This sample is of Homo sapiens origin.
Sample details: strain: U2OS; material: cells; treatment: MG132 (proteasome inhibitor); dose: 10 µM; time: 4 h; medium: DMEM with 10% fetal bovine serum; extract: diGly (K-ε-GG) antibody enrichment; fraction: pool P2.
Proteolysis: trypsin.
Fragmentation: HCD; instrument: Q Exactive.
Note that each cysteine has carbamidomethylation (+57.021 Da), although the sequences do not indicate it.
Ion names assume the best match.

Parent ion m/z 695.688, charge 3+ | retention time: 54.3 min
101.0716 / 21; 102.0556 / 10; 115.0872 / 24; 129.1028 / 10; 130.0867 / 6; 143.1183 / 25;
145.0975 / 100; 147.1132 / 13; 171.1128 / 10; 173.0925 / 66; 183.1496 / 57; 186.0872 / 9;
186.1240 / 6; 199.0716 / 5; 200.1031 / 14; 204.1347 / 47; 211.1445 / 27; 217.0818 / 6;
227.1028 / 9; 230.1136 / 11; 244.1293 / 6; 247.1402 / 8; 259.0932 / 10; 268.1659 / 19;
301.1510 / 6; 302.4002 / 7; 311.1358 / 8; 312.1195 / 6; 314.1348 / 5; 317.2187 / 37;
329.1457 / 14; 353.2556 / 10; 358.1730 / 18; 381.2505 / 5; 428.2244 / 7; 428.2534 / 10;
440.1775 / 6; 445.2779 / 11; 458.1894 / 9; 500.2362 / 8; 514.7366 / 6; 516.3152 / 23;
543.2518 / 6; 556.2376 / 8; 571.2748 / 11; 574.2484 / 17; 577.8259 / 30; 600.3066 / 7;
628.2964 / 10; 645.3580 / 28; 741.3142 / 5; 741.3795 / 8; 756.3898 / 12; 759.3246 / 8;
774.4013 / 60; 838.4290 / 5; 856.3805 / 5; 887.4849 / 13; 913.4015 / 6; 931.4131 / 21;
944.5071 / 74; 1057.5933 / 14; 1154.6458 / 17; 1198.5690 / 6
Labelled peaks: 145.10 = a2, 944.51 = y9, 173.09 = b2, 774.40 = y7, 183.15 = internal PL-CO, 204.13 = y2, 317.22 = y3, 577.83 = y11²⁺, 645.36 = y6, 211.14 = internal PL, 143.12 = internal LG-CO, 516.32 = y5, 101.07 = Imm-Q, 931.41 = b8, 268.17 = internal PLG, 358.17 = b4, 1154.65 = y11, 574.25 = internal K(+114.04)DSE, 1057.59 = y10, 329.15 = internal EAQ, 200.10 = internal AQ, 147.11 = y1, 887.48 = y8, 756.39 = y7-H2O, 571.27 = b10²⁺, 230.11 = b3, 445.28 = y4, 259.09 = internal EE, 171.11 = internal LG, 129.10 = y1-H2O, 102.06 = Imm-E, 428.25 = y4-NH3, 458.19 = internal EEAQ, 186.09 = internal GQ, 227.10 = internal EP, 311.14 = internal EAQ-H2O, 600.31 = b5, 428.22 = internal GQK(+114.04), 543.25 = internal GQK(+114.04)D, 1198.57 = b11, 130.09 = y1-NH3, 514.74 = b9²⁺, 913.40 = b8-H2O, 217.08 = internal SE, 186.12 = y2-H2O, 314.13 = internal SEP, 381.25 = internal PLGI, 199.07 = internal SE-H2O
Leading candidate: TAGQK(+114.04)DSEPLGIEEAQIGK (confidence 99%)
Formula: C87H145N25O34
Intensity explained: 88%
Cleavages seen: 15 of 18
Species: Homo sapiens
Residues whose order the peaks leave open: T1-A2, D6-E8